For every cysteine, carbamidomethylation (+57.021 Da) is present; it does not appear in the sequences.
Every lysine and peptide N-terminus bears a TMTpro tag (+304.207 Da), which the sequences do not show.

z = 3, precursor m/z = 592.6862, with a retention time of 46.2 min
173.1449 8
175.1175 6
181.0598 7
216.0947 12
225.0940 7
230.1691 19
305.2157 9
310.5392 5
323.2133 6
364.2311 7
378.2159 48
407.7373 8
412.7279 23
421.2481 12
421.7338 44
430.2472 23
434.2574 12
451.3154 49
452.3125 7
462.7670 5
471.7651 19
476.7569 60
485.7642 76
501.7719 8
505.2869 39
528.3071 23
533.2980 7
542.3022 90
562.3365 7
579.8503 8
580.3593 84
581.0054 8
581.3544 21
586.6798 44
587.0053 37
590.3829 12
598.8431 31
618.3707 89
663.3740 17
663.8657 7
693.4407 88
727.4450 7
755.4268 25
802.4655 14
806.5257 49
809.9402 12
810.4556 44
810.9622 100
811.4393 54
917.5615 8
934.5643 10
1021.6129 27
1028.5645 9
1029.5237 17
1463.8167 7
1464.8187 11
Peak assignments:
b7²⁺	542.3022
b3	618.3707
y3	693.4407
y2	580.3593
b6²⁺	485.7642
b6-H2O²⁺	476.7569
y1	451.3154
y4	806.5257
b4²⁺	378.2159
b5²⁺	421.7338
p-H2O³⁺	586.6798
b2	505.2869
p-NH3³⁺	587.0053
b8²⁺	598.8431
y6	1021.6129
b4	755.4268
b5-H2O²⁺	412.7279
b9²⁺	663.3740
b1	434.2574
internal SQ	216.0947
a3	590.3829
y5	934.5643
y7²⁺	579.8503
y5-NH3	917.5615
y2-H2O	562.3365
internal HS	225.0940
b7-H2O²⁺	533.2980
Candidates:
1. EAIHSQLLEK (high)
Modifications: only the fixed ones
Elemental formula: C67[13C]14H136N16[15N]4O23
Theoretical neutral mass: 1775.0438 Da
Explained intensity: 67%
Bond coverage: 9 of 9
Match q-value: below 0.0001
From protein: Prefoldin subunit 1 (PFDN1, O60925)
Position in protein: 74-83
Taxon: Homo sapiens
Order not shown by the fragments: none

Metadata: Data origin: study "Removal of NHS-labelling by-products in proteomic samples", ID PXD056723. Organisms in this study: Homo sapiens and Bos taurus. Sample details: strain: Expi293; material: cell line tryptic peptides; treatment: Tris quench. The protein sample was treated with trypsin for digestion. For these measurements the instrument was Orbitrap Ascend and fragmentation was done by HCD.